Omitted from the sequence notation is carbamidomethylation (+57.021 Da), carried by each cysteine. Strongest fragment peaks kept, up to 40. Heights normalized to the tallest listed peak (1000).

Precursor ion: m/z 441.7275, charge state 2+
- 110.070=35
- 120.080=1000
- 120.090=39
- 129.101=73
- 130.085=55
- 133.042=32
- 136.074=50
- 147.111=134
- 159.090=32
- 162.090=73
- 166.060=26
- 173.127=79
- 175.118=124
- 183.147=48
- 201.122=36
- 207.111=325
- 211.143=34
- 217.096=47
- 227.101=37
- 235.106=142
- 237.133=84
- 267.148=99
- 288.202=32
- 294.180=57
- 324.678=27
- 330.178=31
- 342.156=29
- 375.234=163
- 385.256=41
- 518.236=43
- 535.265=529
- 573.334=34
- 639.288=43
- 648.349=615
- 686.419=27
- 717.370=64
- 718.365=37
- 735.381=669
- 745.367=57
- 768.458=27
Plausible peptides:
1. FSLCSIR (0.99)
Modifications: only the fixed ones
Precursor mass error: -2.8 ppm
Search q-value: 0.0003
From protein: Disintegrin and metalloproteinase domain-containing protein 10 (ADAM10, O14672)
Measured neutral mass: 881.440 Da
Stretches of unproven order: none
Fragment ions:
  120.080 immonium F
  735.381 y6
  648.349 y5
  535.265 y4
  207.111 a2
  375.234 y3
  235.106 b2
  175.118 y1
  173.127 internal SL-CO
  717.370 y6-H2O
  217.096 b2-H2O
  518.236 y4-NH3
  201.122 internal SL
  288.202 y2
  133.042 immonium C(cam)
  330.178 b3-H2O
  324.678 y5^2

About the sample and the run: Sample source (organism): Homo sapiens. Experimental condition: material: retinal pigment epithelium, organelle-enriched fraction; clinical group: no AMD (Minnesota Grading System stage 1). For digestion, trypsin was used. Instrument: Orbitrap Fusion Lumos.